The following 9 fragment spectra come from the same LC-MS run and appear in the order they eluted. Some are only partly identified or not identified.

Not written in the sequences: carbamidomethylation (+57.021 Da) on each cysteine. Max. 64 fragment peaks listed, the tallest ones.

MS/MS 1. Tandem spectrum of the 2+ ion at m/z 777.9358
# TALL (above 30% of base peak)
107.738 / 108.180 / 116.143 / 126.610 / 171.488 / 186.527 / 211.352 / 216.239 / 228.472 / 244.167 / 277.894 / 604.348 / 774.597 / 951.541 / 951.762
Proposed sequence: AFQKQPHIFVNPK as its M+1 isotope
Conf.: moderate
Precursor neutral mass: 1553.857 Da (M+1 peak)
Interpreted peaks:
- 244.167: y2+
- 604.348: y5+
- 951.541: y8+

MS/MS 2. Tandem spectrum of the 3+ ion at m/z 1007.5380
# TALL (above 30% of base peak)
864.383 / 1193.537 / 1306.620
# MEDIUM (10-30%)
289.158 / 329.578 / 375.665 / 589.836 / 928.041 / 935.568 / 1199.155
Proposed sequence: LKPGDLIGVNKDSYLVLDTLPAEYDNR as its M+2 isotope
Conf.: low
Precursor neutral mass: 3019.592 Da (M+2 peak)
Interpreted peaks:
- 289.158: y2+
- 864.383: y7+
- 1193.537: y10+
- 1306.620: y11+

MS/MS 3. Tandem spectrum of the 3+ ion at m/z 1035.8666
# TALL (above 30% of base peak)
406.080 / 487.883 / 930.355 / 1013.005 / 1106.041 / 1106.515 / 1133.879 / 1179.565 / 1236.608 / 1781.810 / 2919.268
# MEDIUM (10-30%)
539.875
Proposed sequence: YTTGPILFGEPATNAQHSFFQLLHQGTK as its M+2 isotope
Conf.: low
Precursor neutral mass: 3104.578 Da (M+2 peak)
Interpreted peaks:
- 1013.005: y18++
- 1106.041: y20++
- 1179.565: y21++

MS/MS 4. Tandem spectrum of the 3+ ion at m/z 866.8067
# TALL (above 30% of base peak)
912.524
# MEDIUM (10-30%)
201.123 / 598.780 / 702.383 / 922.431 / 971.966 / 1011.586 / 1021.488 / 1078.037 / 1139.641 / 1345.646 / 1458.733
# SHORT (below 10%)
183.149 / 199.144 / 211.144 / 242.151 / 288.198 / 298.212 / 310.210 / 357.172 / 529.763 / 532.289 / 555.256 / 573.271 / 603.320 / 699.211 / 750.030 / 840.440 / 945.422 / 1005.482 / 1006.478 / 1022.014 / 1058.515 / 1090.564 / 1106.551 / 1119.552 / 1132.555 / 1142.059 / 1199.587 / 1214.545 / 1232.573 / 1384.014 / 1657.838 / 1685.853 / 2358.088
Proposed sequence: TSIRDQDELSSLLQVPLVAGSVNR as its M+1 isotope
Conf.: high
Calculated mass: 2596.3820 Da
Precursor neutral mass: 2597.398 Da (M+1 peak)
Order not fixed by the main ion series: T1-E8, P16-L17, G20-R24
Interpreted peaks:
- 532.289: y5+
- 603.320: y6+
- 702.383: y7+
- 912.524: y9+
- 1011.586: y10+
- 1139.641: y11+
- 945.422: b8+
- 1058.515: b9+
- 529.763: b9++
- 573.271: b10++
- 1232.573: b11+
- 1345.646: b12+
- 1458.733: b13+
- 1685.853: b15+
- 1214.545: b11-H2O+
- 183.149: int. PL-CO
- 201.123: int. SI
- 211.144: int. PL
- 242.151: int. LQ
- 310.210: int. VPL

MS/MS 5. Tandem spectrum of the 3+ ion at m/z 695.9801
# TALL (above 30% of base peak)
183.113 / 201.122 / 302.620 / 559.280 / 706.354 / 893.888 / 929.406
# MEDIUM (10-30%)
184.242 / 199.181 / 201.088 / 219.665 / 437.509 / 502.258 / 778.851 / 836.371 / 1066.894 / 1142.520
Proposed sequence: EVADDAISAVEEEFGPETR + a sodium ion in place of a proton (+21.982 Da) (site open)
Conf.: low
Precursor neutral mass: 2084.918 Da
Interpreted peaks:
- 502.258: y4+
- 559.280: y5+
- 706.354: y6+
- 778.851: y14++
- 836.371: y15++
- 893.888: y16++
- 929.406: y17++
- 201.122: a2+

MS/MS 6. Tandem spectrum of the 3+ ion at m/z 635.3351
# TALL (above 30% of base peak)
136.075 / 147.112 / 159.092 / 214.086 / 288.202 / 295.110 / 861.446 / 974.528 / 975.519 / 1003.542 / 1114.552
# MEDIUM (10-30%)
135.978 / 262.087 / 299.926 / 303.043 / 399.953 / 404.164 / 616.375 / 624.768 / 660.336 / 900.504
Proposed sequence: M(+15.99)NAALAAIQGSGWAWLVK as its M+1 isotope
Conf.: moderate
Precursor neutral mass: 1902.983 Da (M+1 peak)
Interpreted peaks:
- 147.112: y1+
- 616.375: y5+
- 1003.542: y9+
- 262.087: b2+
- 404.164: b4+
- 1114.552: y10-NH3+
- 159.092: imm(W)

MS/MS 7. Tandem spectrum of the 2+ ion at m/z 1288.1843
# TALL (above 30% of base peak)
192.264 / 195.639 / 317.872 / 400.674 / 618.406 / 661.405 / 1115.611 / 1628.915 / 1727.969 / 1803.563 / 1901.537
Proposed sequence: EADVDGFLVGGASLKPAFVDIINAR as its M+1 isotope
Conf.: low
Precursor neutral mass: 2574.354 Da (M+1 peak)
Interpreted peaks:
- 1115.611: y10+
- 1628.915: y16+
- 1727.969: y17+

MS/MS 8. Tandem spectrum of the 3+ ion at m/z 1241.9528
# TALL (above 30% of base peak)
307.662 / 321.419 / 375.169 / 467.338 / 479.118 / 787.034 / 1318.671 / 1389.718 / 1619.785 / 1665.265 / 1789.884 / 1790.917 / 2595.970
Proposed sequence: NPYPNVDAHSGVLLQYYGLTEANYYTVLFGVSR as its M+3 isotope
Conf.: low
Precursor neutral mass: 3722.837 Da (M+3 peak)
Interpreted peaks:
- 1318.671: y11+
- 1389.718: y12+
- 1619.785: y14+
- 1789.884: y16+
- 375.169: b3+

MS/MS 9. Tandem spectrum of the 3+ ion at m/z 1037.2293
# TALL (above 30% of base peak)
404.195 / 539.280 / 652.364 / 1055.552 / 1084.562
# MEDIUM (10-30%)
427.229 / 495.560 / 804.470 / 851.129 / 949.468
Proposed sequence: NLQAITSIVPDLTEDLLSSVDQPLEIRK as its M+2 isotope
Conf.: low
Runners-up: N(+0.98)LQAITSIVPDLTEDLLSSVDQPLEIRK as its M+1 isotope [very low]
Precursor neutral mass: 3108.666 Da (M+2 peak)
Interpreted peaks for the leading candidate:
- 1084.562: y19++
- 427.229: b4+

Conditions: The sample material stems from Aspergillus brasiliensis CBS 101740. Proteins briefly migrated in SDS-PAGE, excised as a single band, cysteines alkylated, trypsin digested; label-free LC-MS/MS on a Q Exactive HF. Sample details: strain: CBS 101740; material: conidia; treatment: pulsed light; dose: 1.24 J/cm2. Digestion: trypsin. Spectra from Q Exactive HF.